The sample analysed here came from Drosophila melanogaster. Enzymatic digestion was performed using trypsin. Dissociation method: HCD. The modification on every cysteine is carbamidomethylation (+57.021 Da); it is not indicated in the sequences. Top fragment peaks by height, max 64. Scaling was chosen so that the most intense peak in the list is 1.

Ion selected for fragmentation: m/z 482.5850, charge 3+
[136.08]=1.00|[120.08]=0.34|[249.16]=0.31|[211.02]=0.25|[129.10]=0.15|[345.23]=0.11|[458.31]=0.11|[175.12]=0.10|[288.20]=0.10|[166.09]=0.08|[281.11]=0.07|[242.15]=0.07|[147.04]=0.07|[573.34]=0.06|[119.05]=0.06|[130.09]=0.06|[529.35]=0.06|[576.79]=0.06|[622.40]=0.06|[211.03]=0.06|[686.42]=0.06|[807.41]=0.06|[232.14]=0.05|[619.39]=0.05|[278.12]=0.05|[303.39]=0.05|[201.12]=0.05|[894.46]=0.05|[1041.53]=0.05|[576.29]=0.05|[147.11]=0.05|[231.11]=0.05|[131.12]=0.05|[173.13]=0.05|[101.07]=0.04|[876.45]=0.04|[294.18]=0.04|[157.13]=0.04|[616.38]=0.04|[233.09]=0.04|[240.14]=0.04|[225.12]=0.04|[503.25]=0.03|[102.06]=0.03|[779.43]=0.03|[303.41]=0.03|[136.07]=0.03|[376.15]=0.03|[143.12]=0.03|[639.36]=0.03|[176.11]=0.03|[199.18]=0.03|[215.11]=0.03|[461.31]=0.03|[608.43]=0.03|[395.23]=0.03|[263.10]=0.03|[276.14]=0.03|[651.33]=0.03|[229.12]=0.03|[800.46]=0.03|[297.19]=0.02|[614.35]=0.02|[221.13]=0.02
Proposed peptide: YIQFDKEKLDF, 99%
PTMs: none | Chemical formula: C69H100N14O20 | Calculated monoisotopic mass: 1444.7238 Da | Precursor mass error: +6.5 ppm | Intensity explained: 50% | From protein: CG16985 protein (BcDNA:RE30174, Q9VZZ6) | Protein's organism: Drosophila melanogaster | Observed mass: 1444.733 Da | Order not shown by the fragments: Y1-Q3, E7-L9
Peak labels: 101.07 imm. Q, 102.06 imm. E, 120.08 imm. F, 136.08 imm. Y, 166.09 y1, 201.12 int. LD-CO, 229.12 int. LD, 242.15 int. IQ, 249.16 a2, 263.10 y2-H2O, 276.14 int. QF, 281.11 y2, 576.29 y9-H2O++, 576.79 y9-NH3++, 651.33 y5, 779.43 y6, 876.45 y7-H2O, 894.46 y7, 1041.53 y8